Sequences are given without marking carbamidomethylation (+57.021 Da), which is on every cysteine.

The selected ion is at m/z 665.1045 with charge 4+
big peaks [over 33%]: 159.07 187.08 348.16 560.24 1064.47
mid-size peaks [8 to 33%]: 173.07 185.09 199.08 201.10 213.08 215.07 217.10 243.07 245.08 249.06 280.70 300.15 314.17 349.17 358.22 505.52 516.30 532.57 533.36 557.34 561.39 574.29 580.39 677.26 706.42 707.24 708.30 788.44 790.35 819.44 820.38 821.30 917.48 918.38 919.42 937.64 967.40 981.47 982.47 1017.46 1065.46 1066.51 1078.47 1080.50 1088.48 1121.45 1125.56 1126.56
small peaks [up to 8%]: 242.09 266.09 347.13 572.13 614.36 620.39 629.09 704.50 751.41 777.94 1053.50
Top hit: SVLLQHQLTHGNEK(+8)PFLFPDYR(+10)
Conf.: almost certain
Mods: a heavy SILAC label on K14 and a heavy SILAC label on R22
Formula: C110[13C]12H183N27[15N]6O33
Calculated mass: 2656.3881 Da
Precursor error: +0.3 ppm
Share of listed intensity explained: 50%
Backbone bonds with an ion: 10 of 21
Taxon: Homo sapiens
Observed mass: 2656.389 Da
Residues the ladder does not order: S1-V2, L4-T9, H10-K14, P19-D20
Assignments: 185.09 [y1] | 348.16 [y2] | 560.24 [y4] | 280.70 [y4^2] | 707.24 [y5] | 820.38 [y6] | 967.40 [y7] | 1064.47 [y8] | 819.44 [y13^2] | 187.08 [b2] | 300.15 [b3] | 159.07 [a2] | 788.44 [b7-H2O or b14-H2O^2] | 561.39 [y4 isotope] | 708.30 [y5 isotope] | 821.30 [y6 isotope] | 1065.46 [y8 isotope]

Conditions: The sample originates from Homo sapiens. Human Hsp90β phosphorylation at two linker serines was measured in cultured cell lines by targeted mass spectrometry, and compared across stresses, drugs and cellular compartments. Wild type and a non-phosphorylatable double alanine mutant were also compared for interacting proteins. These spectra were measured on Orbitrap Fusion. Low-resolution MS/MS; allow 0.5 m/z on fragment masses.